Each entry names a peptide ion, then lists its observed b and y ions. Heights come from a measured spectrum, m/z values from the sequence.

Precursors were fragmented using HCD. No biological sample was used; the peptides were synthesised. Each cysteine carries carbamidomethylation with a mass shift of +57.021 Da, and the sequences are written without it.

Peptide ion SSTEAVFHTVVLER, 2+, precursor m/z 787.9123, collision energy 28
175.071 | 2 b2+; 175.119 | 15 y1+; 304.162 | 2 y2+; 405.162 | 10 b4+; 417.246 | 11 y3+; 427.248 | 3 y7++;
476.199 | 30 b5+; 500.782 | 8 y8++; 516.314 | 10 y4+; 530.259 | 2 b10++; 550.317 | 12 y9++; 575.267 | 16 b6+;
585.835 | 22 y10++; 615.382 | 14 y5+; 650.356 | 12 y11++; 700.880 | 30 y12++; 716.430 | 40 y6+; 722.336 | 7 b7+;
744.396 | 10 y13++; 853.489 | 68 y7+; 859.394 | 11 b8+; 960.442 | 3 b9+; 1000.557 | 100 y8+; 1059.510 | 4 b10+;
1099.626 | 40 y9+; 1158.579 | 9 b11+; 1170.663 | 23 y10+; 1299.706 | 9 y11+; 1400.706 | 3 b13+

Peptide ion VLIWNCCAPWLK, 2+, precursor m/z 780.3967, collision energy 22
147.113 | 17 y1+; 213.160 | 64 b2+; 260.197 | 10 y2+; 326.244 | 38 b3+; 446.276 | 3 y3+; 467.717 | 1 y7++;
512.323 | 15 b4+; 524.739 | 2 y8++; 543.329 | 63 y4+; 614.366 | 10 y5+; 617.778 | 57 y9++; 626.366 | 10 b5+;
674.320 | 100 y10++; 730.862 | 12 y11++; 774.397 | 17 y6+; 786.397 | 4 b6+; 934.427 | 31 y7+; 946.427 | 3 b7+;
1017.464 | 20 b8+; 1048.470 | 70 y8+; 1114.517 | 1 b9+; 1234.550 | 92 y9+; 1300.597 | 6 b10+; 1347.634 | 28 y10+;
1413.681 | 10 b11+

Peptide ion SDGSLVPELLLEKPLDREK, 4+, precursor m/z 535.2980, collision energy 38
147.113 | 2 y1+; 203.066 | 24 b2+; 260.088 | 15 b3+; 276.155 | 1 y2+; 347.120 | 12 b4+; 376.552 | 1 y9+++;
379.214 | 20 y6++; 432.257 | 16 y3+; 443.261 | 10 y7++; 460.204 | 13 b5+; 507.783 | 4 y8++; 527.307 | 11 y13+++;
547.283 | 8 y4+; 559.272 | 6 b6+; 564.325 | 14 y9++; 620.867 | 18 y10++; 656.325 | 1 b7+; 660.367 | 9 y5+;
677.409 | 20 y11++; 741.930 | 13 y12++; 757.420 | 100 y6+; 785.368 | 1 b8+; 790.456 | 35 y13++; 839.991 | 3 y14++;
885.515 | 23 y7+; 898.452 | 1 b9+; 996.536 | 4 b18++; 1014.558 | 23 y8+; 1127.642 | 17 y9+; 1240.726 | 8 y10+;
1353.810 | 2 y11+; 1482.853 | 1 y12+